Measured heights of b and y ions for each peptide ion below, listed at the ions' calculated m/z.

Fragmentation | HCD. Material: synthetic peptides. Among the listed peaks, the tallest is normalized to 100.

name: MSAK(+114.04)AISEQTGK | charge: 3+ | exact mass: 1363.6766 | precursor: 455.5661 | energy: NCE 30
# Mass	height	ion
147.113	5	y1
204.134	10	y2
219.080	10	b2
266.631	1	b4(2+)
290.117	2	b3
302.150	3	b5(2+)
305.182	18	y3
325.161	3	y6(2+)
402.208	2	b7(2+)
417.222	2	y8(2+)
433.241	13	y4
532.255	3	b4
538.291	14	y9(2+)
562.283	15	y5
573.809	5	y10(2+)
603.292	17	b5
617.325	6	y11(2+)
649.315	100	y6
716.376	1	b6
762.399	20	y7
833.436	29	y8
1075.574	1	y9

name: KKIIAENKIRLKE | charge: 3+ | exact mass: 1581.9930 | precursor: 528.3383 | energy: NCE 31
# Mass	height	ion
129.102	72	b2(2+)
148.060	22	y1
242.186	2	b4(2+)
257.197	14	b2
276.155	5	y2
329.716	2	y5(2+)
370.281	9	b3
389.239	2	y3
393.763	7	y6(2+)
450.785	21	y7(2+)
463.295	4	b8(2+)
483.365	4	b4
515.306	5	y8(2+)
545.341	11	y4
550.825	19	y9(2+)
554.402	3	b5
597.888	2	b10(2+)
607.367	40	y10(2+)
654.430	13	b11(2+)
658.425	23	y5
663.909	100	y11(2+)
683.445	9	b6
718.477	11	b12(2+)
727.956	98	y12(2+)
786.520	5	y6
900.562	6	y7
1029.605	3	y8
1100.642	7	y9
1213.726	2	y10

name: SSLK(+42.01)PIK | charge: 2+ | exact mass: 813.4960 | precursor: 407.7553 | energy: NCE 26
# Mass	height	ion
147.113	30	y1
175.071	36	b2
260.197	5	y2
288.155	2	b3
320.723	33	y5(2+)
357.250	100	y3
364.239	17	y6(2+)
458.261	9	b4
527.355	85	y4
555.314	2	b5
640.439	86	y5
668.398	2	b6
727.471	26	y6

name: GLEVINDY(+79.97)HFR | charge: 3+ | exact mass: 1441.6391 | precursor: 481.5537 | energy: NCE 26
# Mass	height	ion
171.113	47	b2
175.119	8	y1
300.155	17	b3
322.187	10	y2
351.642	6	y4(2+)
399.224	3	b4
409.155	8	y5(2+)
459.246	8	y3
466.177	72	y6(2+)
522.719	100	y7(2+)
572.253	68	y8(2+)
636.774	89	y9(2+)
702.276	13	y4
817.303	18	y5
931.346	52	y6
1044.430	16	y7

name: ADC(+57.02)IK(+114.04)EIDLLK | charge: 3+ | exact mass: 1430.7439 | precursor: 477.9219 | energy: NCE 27
# Mass	height	ion
147.113	37	y1
187.071	40	b2
260.197	29	y2
301.200	6	y5(2+)
347.102	91	b3
351.666	12	b5(2+)
373.281	30	y3
416.187	4	b6(2+)
460.186	24	b4
472.729	1	b7(2+)
486.790	85	y7(2+)
488.308	92	y4
530.242	2	b8(2+)
543.332	34	y8(2+)
601.392	70	y5
623.347	52	y9(2+)
680.861	30	y10(2+)
702.324	8	b5
730.435	100	y6
831.367	17	b6
972.572	19	y7
1059.478	3	b8
1085.656	3	y8
1172.562	2	b9

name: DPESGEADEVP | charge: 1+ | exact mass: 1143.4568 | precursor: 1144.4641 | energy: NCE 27
# Mass	height	ion
116.071	1	y1
213.087	2	b2
342.130	11	b3
429.162	10	b4
486.183	5	b5
615.226	34	b6
686.263	47	b7
801.290	28	b8
930.332	89	b9
1029.401	100	b10

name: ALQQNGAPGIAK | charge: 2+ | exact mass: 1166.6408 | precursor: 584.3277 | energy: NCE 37
# Mass	height	ion
147.113	10	y1
185.128	17	b2
218.150	28	y2
313.187	8	b3
331.234	5	y3
388.255	7	y4
441.246	1	b4
485.308	100	y5
556.345	7	y6
613.367	17	y7
727.410	16	y8
855.468	6	y9
983.527	2	y10

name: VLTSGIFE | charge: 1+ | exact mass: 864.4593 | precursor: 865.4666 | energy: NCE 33
# Mass	height	ion
213.160	38	b2
295.129	100	y2
314.207	19	b3
401.239	3	b4
458.261	87	b5
552.266	8	y5
571.345	22	b6
653.314	6	y6
718.413	3	b7

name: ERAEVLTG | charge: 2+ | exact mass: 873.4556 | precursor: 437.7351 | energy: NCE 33
# Mass	height	ion
177.087	58	y2
286.151	4	b2
357.188	3	b3
389.239	2	y4
400.219	6	b7(2+)
486.231	66	b4
585.299	100	b5
698.383	77	b6

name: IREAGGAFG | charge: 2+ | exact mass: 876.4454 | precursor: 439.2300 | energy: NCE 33
# Mass	height	ion
223.108	31	y2
270.192	3	b2
399.235	1	b3
470.272	2	b4
527.294	2	b5
584.315	33	b6
655.352	100	b7

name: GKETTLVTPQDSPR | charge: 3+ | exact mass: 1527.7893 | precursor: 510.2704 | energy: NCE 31
# Mass	height	ion
175.119	5	y1
186.124	7	b2
272.172	3	y2
301.648	2	y5(2+)
315.166	2	b3
315.676	1	b6(2+)
350.175	100	y6(2+)
359.204	15	y3
365.211	1	b7(2+)
400.698	18	y7(2+)
415.735	10	b8(2+)
416.214	4	b4
474.231	24	y4
517.262	5	b5
602.289	21	y5
629.320	9	b12(2+)
630.346	23	b6
699.342	93	y6
729.414	18	b7
800.390	14	y7
830.462	8	b8
899.458	2	y8

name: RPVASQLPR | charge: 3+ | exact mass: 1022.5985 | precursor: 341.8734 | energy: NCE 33
# Mass	height	ion
136.589	6	y2(2+)
175.119	56	y1
254.161	33	b2
256.153	4	b5(2+)
272.172	100	y2
353.230	68	b3
385.256	52	y3
424.267	51	b4
511.299	23	b5
513.314	22	y4
600.346	15	y5
639.357	27	b6
671.383	4	y6